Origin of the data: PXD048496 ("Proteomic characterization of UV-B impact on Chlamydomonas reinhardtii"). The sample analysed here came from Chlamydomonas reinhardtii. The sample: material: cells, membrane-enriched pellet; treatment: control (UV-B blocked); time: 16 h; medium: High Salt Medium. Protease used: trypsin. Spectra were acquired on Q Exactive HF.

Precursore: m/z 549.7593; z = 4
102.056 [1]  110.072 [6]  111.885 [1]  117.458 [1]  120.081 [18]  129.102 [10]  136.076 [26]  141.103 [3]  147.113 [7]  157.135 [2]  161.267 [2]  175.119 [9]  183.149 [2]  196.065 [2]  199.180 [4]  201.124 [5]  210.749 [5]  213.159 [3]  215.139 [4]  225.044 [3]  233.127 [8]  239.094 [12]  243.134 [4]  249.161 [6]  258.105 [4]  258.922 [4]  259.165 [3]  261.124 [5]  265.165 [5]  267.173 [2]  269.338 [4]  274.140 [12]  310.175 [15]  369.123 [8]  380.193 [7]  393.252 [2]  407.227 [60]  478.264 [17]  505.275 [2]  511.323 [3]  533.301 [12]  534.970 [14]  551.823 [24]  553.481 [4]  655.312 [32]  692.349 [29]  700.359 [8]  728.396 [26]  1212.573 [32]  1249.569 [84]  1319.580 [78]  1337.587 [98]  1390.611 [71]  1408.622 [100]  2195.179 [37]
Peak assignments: 102.056 is a1 | 110.072 is Imm-H | 120.081 is Imm-F | 129.102 is y1-H2O | 136.076 is Imm-Y | 147.113 is y1 | 215.139 is a2 | 233.127 is int PY-CO | 243.134 is b2 | 261.124 is int PY | 310.175 is y2 | 380.193 is b3 | 407.227 is y3 | 478.264 is y4 | 1319.580 is b11-H2O | 1337.587 is b11 | 1390.611 is b12-H2O | 1408.622 is b12
Candidate sequences:
  (fo)-TLHGDHERFESAYFAPYK: low, 40%
  another sequence or form: low, 60%
Observed mass: 2195.008 Da